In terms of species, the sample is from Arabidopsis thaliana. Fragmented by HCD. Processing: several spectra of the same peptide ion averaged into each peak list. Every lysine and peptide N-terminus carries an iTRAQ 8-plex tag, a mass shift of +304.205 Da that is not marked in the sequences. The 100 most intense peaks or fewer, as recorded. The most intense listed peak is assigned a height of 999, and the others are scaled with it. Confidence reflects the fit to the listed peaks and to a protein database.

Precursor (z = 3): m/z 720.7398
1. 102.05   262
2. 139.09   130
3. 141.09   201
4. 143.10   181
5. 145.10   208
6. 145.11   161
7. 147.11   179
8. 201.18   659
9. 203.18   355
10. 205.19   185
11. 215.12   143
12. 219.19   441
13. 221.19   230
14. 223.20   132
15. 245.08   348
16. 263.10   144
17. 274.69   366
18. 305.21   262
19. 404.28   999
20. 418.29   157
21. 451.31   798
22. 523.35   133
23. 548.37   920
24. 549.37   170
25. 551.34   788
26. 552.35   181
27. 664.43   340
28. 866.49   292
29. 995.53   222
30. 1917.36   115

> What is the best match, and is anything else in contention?
VFISDEFDELLPK (near certain, 99%)

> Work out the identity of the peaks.
* 102.05 = immonium E
* 245.08 = int(DE)
* 263.10 = int(FD)
* 274.69 = y2++
* 305.21 = cleaved tag
* 404.28 = b1
* 451.31 = y1
* 523.35 = a2
* 548.37 = y2
* 549.37 = y2 iso1
* 551.34 = b2
* 552.35 = b2 iso1
* 664.43 = b3
* 866.49 = b5
* 995.53 = b6

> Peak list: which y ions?
y1 and y2.

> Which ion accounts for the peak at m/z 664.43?
The identity of the m/z 664.43 peak is b3: the first 3 residues (VFI), charge 1+.